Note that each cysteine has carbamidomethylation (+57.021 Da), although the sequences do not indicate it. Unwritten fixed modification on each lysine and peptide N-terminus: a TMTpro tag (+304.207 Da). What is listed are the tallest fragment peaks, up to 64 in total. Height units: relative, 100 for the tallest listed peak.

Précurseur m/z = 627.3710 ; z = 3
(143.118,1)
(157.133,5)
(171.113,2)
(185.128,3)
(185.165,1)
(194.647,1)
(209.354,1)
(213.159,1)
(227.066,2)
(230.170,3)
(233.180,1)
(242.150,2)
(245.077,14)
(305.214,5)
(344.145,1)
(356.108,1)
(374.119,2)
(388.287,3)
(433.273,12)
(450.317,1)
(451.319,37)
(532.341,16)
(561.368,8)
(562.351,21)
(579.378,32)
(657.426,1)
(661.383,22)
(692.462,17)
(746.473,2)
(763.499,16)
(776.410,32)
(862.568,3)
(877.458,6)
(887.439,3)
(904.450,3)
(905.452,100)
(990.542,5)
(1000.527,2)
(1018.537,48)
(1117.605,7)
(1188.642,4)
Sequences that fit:
- QVEDELVALQK [almost certain, 99%]
Modifications: only the fixed ones
Elemental formula: C71[13C]14H144N16[15N]4O26
Monoisotopic mass: 1879.0912 Da
Precursor mass error: -0.0 ppm
Matched intensity: 97%
Bonds covered: 10 of 10
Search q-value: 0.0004
From protein: Tropomyosin alpha-1 chain isoform X1 (LOC103049418, A0A9F2R1H3)
Precursor neutral mass: 1879.091 Da
Order not fixed by the main ion series: none
Fragment matches:
(143.118,1) (int. VA-CO)
(157.133,5) (int. AL-CO)
(171.113,2) (int. VA)
(185.128,3) (int. AL)
(185.165,1) (int. LV-CO)
(194.647,1) (none)
(209.354,1) (none)
(213.159,1) (int. LV)
(227.066,2) (int. ED-H2O)
(230.170,3) (none)
(233.180,1) (none)
(242.150,2) (int. LQ)
(245.077,14) (int. ED)
(305.214,5) (intact tag)
(344.145,1) (int. VED)
(356.108,1) (int. EDE-H2O)
(374.119,2) (int. EDE)
(388.287,3) (none)
(433.273,12) (b(1))
(450.317,1) (none)
(451.319,37) (y(1))
(532.341,16) (b(2))
(561.368,8) (y(2)-H2O)
(562.351,21) (y(2)-NH3)
(579.378,32) (y(2))
(657.426,1) (none)
(661.383,22) (b(3))
(692.462,17) (y(3))
(746.473,2) (y(4)-NH3)
(763.499,16) (y(4))
(776.410,32) (b(4))
(862.568,3) (y(5))
(877.458,6) (a(5))
(887.439,3) (b(5)-H2O)
(904.450,3) (none)
(905.452,100) (b(5))
(990.542,5) (a(6))
(1000.527,2) (b(6)-H2O)
(1018.537,48) (b(6))
(1117.605,7) (b(7))
(1188.642,4) (b(8))

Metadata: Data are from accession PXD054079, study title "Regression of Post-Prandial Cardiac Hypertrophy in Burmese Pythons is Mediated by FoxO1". The biological material was derived from Python bivittatus. Digestion: trypsin. Instrument: Q Exactive HF-X. Fragments with a clear isotope pattern were recalculated as singly charged ions.